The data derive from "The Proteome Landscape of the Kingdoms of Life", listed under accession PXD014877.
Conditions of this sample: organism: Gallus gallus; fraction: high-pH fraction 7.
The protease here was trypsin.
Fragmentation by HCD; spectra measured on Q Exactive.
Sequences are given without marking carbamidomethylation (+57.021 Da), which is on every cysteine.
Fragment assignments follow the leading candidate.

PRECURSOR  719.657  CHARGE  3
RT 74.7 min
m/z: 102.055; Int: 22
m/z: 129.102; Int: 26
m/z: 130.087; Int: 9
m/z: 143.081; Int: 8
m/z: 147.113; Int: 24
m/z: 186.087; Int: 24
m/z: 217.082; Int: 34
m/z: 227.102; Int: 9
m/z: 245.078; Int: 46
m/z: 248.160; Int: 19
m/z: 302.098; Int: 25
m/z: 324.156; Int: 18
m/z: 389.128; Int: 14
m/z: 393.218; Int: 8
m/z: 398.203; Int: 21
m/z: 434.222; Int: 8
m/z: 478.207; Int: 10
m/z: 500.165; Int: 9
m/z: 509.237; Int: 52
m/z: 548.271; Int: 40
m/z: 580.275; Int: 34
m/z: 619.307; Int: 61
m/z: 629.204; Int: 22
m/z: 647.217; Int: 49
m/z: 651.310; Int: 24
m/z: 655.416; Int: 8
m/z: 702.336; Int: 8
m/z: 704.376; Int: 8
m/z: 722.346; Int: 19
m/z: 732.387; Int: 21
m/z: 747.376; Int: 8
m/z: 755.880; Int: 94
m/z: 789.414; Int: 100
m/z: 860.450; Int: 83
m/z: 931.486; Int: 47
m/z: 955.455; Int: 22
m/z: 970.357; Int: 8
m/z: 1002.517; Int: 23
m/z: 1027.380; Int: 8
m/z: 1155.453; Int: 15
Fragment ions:
147.113  y1
248.160  y2
434.222  y4
548.271  y5
619.307  y6
732.387  y7
789.414  y8
860.450  y9
931.486  y10
1002.517  y11
755.880  y16++
245.078  b2
302.098  b3
389.128  b4
647.217  b6
970.357  b9
1027.380  b10
1155.453  b11
129.102  y1-H2O
130.087  y1-NH3
747.376  y16-NH3++
500.165  b5-H2O
629.204  b6-H2O
217.082  a2
143.081  int(AA)
186.087  int(GQ)
227.102  int(EP)
324.156  int(EPP)
509.237  int(PPEGQ)
580.275  int(PPEGQA)
102.055  imm. E
Call: DEGSEEPPEGQAAAGLANGETK
Est. probability: 0.99
Modifications: none
Chemical formula: C87H137N25O39
Calculated mass: 2155.9505 Da
Explained intensity: 88%
Cleavages seen: 16 of 21
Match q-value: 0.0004
From protein: Thioredoxin related transmembrane protein 2 (TMX2, A0A1L1RNA9)
Position in protein: 302-323
Neutral mass: 2155.949 Da